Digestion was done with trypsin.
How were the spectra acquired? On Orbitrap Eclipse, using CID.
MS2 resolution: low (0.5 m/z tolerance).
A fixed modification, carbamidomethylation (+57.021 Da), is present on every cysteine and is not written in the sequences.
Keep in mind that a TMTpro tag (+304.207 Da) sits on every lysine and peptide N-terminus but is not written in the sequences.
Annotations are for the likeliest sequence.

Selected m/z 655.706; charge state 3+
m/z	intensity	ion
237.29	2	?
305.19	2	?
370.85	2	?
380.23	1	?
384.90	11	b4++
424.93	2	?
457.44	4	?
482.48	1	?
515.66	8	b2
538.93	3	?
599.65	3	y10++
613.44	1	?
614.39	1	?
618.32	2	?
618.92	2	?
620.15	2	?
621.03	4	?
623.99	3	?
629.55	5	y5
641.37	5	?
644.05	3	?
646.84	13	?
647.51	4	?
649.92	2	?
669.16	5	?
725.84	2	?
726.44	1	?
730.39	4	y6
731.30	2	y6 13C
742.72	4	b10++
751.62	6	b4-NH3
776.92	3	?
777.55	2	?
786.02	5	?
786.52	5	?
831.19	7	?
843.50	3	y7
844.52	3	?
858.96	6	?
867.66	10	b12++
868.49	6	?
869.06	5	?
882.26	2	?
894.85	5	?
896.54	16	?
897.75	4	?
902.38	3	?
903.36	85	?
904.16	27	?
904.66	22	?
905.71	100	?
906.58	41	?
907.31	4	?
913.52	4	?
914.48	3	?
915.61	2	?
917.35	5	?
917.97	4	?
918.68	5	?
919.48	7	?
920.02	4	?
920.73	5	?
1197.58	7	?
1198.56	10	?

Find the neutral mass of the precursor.
1964.096 Da, found by subtracting 1.00728 from the m/z and multiplying the difference by 3.

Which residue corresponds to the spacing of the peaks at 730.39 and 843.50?
Gap: 113.11 | Match: leucine or isoleucine (L/I) | Residue mass: 113.08

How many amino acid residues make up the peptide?
It contains 14 residues.

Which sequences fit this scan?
{"PLPRPWALTFSYGR": "secure, 99%"}

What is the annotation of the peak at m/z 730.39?
At m/z 730.39 the ion is y6, which denotes the last 6 residues (TFSYGR), charge 1+.